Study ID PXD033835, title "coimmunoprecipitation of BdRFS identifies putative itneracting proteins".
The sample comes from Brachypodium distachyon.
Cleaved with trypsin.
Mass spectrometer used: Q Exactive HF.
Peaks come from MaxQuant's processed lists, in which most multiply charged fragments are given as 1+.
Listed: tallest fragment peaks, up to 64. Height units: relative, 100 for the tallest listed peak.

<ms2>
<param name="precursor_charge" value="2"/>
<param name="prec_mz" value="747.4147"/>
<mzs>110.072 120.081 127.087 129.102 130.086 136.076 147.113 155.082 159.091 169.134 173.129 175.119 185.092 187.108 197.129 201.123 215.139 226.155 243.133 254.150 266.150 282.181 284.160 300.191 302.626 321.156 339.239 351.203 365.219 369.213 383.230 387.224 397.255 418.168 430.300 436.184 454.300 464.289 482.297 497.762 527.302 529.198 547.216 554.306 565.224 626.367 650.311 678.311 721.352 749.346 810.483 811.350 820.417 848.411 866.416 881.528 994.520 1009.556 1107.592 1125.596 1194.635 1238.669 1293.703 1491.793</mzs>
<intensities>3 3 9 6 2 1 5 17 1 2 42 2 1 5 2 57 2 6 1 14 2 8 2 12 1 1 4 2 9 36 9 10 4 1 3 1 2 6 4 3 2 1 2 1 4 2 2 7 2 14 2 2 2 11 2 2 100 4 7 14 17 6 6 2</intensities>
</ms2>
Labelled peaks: 994.52: y10, 201.12: b2, 173.13: a2, 369.21: b4-H2O, 155.08: internal GP, 1194.64: y12, 300.19: b3, 387.22: b4, 127.09: internal GP-CO, 282.18: b3-H2O, 1293.70: y13, 129.10: y1-H2O, 187.11: internal VS, 147.11: y1, 565.22: internal PN[-17.0265]GPSE, 482.30: b5-H2O, 430.30: y4, 497.76: y10 2+, 215.14: internal EL-CO, 130.09: y1-NH3, 436.18: internal PN[-17.0265]GPS, 554.31: y11 2+, 243.13: internal EL, 185.09: internal PS
Possible sequences:
#1 TVVSIPN[-17.0265]GPSELAVK, very weak, 35%